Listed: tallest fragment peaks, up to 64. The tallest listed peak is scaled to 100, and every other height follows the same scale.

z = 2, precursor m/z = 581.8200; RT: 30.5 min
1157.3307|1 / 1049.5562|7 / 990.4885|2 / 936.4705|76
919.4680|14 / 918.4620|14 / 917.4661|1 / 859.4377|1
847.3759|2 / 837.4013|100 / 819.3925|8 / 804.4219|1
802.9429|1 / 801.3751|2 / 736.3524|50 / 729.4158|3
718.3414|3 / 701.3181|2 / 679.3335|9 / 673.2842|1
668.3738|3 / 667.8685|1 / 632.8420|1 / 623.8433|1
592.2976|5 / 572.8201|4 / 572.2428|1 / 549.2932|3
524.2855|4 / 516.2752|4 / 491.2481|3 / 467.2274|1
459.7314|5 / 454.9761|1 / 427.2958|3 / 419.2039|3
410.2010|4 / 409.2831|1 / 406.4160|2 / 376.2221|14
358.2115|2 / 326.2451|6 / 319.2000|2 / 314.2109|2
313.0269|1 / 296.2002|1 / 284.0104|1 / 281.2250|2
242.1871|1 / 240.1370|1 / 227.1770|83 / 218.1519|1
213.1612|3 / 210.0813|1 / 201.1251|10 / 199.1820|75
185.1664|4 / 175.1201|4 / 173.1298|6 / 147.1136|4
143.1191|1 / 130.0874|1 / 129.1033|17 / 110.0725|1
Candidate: LLVTGSTDGTAK (0.90)
Mods: none; Chemical formula: C49H87N13O19; Monoisotopic mass: 1161.6241 Da; Mass error: +1.1 ppm; Matched intensity: 90%; Bonds covered: 11 of 11; Source protein: WD repeat-containing protein 86 (WDR86, Q86TI4); Stretches of unproven order: none
Explained peaks:
* 837.4013 = y9
* 227.1770 = b2
* 936.4705 = y10
* 199.1820 = a2
* 736.3524 = y8
* 129.1033 = y1-H2O
* 919.4680 = y10-H2O isotope
* 918.4620 = y10-H2O
* 376.2221 = y4
* 201.1251 = y2-NH3
* 679.3335 = y7
* 819.3925 = y9-H2O
* 1049.5562 = y11
* 326.2451 = b3
* 592.2976 = y6
* 459.7314 = y10-H2O 2+
* 185.1664 = int(LV-CO)
* 516.2752 = y11-H2O 2+
* 147.1136 = y1
* 410.2010 = y9-H2O 2+
* 572.8201 = precursor-H2O 2+
* 491.2481 = y5
* 419.2039 = y9 2+
* 718.3414 = y8-H2O
* 427.2958 = b4
* 213.1612 = int(LV)
* 314.2109 = int(LVT)
* 319.2000 = y3
* 358.2115 = y4-H2O
* 218.1519 = y2
* 130.0874 = y1-NH3
* 296.2002 = int(LVT-H2O)
* 409.2831 = b4-H2O

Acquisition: Taxon: Homo sapiens. Method used for fragmentation: HCD.